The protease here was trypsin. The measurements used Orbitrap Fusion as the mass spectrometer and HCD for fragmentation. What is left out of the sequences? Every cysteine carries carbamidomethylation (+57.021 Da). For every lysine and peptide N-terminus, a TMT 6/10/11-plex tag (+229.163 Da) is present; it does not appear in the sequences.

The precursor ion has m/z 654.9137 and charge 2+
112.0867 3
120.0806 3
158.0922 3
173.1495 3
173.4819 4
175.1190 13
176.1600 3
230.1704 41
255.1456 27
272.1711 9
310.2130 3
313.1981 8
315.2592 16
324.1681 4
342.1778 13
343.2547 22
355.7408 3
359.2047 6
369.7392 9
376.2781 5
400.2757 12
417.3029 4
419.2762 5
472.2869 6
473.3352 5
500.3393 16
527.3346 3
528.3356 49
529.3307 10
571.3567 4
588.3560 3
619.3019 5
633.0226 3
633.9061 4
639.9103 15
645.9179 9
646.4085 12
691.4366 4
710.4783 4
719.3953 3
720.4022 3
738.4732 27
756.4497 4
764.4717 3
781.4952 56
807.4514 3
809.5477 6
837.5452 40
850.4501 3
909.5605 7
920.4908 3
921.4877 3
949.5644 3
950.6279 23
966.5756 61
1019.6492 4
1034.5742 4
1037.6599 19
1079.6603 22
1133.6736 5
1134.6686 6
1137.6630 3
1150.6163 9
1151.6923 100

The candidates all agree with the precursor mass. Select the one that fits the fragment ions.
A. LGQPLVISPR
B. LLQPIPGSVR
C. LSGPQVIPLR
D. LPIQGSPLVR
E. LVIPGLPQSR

Answer: A (LGQPLVISPR).

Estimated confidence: 99%
Marked peaks:
| m/z | ion |
|---|---|
| 175.1190 | y1 |
| 272.1711 | y2 |
| 359.2047 | y3 |
| 472.2869 | y4 |
| 571.3567 | y5 |
| 781.4952 | y7 |
| 909.5605 | y8 |
| 966.5756 | y9 |
| 343.2547 | b1 |
| 400.2757 | b2 |
| 528.3356 | b3 |
| 738.4732 | b5 |
| 837.5452 | b6 |
| 950.6279 | b7 |
| 1037.6599 | b8 |
| 158.0922 | y1-NH3 |
| 255.1456 | y2-NH3 |
| 342.1778 | y3-NH3 |
| 764.4717 | y7-NH3 |
| 1019.6492 | b8-H2O |
| 315.2592 | a1 |
| 500.3393 | a3 |
| 710.4783 | a5 |
| 809.5477 | a6 |
| 645.9179 | precursor-H2O++ |
| 646.4085 | precursor-NH3++ |
| 310.2130 | internal-PLV |
| 112.0867 | immonium R-NH3 |
| 230.1704 | intact tag |